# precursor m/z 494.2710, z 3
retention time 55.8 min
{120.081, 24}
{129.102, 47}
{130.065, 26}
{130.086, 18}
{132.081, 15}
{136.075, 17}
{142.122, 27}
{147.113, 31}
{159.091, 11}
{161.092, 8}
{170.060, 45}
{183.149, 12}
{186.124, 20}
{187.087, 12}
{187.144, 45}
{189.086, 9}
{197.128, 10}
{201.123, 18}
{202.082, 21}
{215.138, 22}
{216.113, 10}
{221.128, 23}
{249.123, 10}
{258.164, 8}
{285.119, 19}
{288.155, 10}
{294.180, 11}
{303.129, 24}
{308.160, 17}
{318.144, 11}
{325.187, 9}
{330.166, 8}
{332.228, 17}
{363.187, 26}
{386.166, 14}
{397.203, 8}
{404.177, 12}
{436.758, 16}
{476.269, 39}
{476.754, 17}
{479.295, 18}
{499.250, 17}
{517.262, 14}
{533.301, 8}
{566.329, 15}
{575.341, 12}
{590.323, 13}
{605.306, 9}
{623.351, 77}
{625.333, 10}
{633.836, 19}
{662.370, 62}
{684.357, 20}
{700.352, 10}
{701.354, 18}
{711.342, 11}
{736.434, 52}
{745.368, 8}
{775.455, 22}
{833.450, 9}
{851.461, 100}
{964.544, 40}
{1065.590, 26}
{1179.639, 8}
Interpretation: ITSNTLDLGSFGKK (0.99)
Modifications: none; Monoisotopic mass: 1479.7933 Da; Backbone bonds with an ion: 12 of 13; Source protein: HYDIN/VesB/CFA65-like Ig-like domain-containing protein (PBR_1633, D8DVM6); Residues: 260-273; Order not fixed by the main ion series: G12-K13
Peak annotations: 851.461 [y8] | 623.351 [y6] | 736.434 [y7] | 129.102 [y1-H2O] | 187.144 [a2] | 964.544 [y9] | 147.113 [y1] | 1065.590 [y10] | 303.129 [int TSN] | 120.081 [immonium F] | 215.138 [b2] | 202.082 [int SN] | 684.357 [y13^2] | 186.124 [int GK] | 285.119 [int TSN-H2O] | 633.836 [y12^2] | 130.086 [y1-NH3] | 479.295 [y4] | 499.250 [b5-H2O] | 332.228 [y3] | 566.329 [y5] | 517.262 [b5] | 590.323 [y11^2] | 404.177 [int TSNT] | 197.128 [b2-H2O] | 189.086 [int TS] | 833.450 [y8-H2O] | 533.301 [y10^2] | 1179.639 [y11] | 330.166 [int TLD] | 161.092 [int TS-CO] | 745.368 [b7]
Looks chimeric with: NPLSVLSEK [z=2] - 325.187 [b3] | 363.187 [y3] | 476.269 [y4] | 575.341 [y5] | 662.370 [y6] | 775.455 [y7]

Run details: Sample origin: Segatella baroniae B14. Sample conditions: strain: B14; material: cells; medium: M2-B. Cleaved with trypsin. The mass spectrometer used was Q Exactive HF, with HCD as the fragmentation method.